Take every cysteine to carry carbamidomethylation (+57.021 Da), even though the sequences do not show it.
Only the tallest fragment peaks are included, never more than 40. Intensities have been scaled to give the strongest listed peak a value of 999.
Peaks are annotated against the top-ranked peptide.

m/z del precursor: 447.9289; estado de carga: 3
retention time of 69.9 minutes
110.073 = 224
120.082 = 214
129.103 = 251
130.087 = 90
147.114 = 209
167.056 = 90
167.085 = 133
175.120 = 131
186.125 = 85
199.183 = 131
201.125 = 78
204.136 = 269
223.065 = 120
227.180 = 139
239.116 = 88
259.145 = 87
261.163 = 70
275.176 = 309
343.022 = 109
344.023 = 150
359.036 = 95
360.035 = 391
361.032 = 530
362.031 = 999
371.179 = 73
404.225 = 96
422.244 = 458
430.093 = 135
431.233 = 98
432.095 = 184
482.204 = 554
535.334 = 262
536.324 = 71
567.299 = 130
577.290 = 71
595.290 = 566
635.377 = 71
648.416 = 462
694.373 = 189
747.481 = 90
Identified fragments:
147.11  y1 +K
204.14  y2 +G
275.18  y3 +A
422.24  y4 +F
535.33  y5 +I
648.42  y6 +L
747.48  y7 +V
239.12  b2 +HT
482.20  b4 +DQ
595.29  b5 +L
404.23  b7++ +VL
129.10  y1-H2O
130.09  y1-NH3
186.13  y2-H2O
199.18  int LI-CO
227.18  int LI
261.16  int IF
110.07  imm(H)
120.08  imm(F)
Proposed peptides:
1. HTDQLVLIFAGK | 0.99
Mods: none | Theoretical neutral mass: 1340.7452 Da | Precursor error: +14.6 ppm | Backbone bonds with an ion: 9 of 11 | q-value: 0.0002 | Taxon: Homo sapiens | Peptide ends: one end was not made by the enzyme | Order not shown by the fragments: H1-T2, D3-Q4

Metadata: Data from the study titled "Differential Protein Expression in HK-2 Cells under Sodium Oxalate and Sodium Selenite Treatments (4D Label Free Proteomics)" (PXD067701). The sample was prepared from Homo sapiens. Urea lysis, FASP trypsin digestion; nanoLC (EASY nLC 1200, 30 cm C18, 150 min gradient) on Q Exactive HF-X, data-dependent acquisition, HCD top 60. The protease used was trypsin. Ion dissociation was performed by HCD.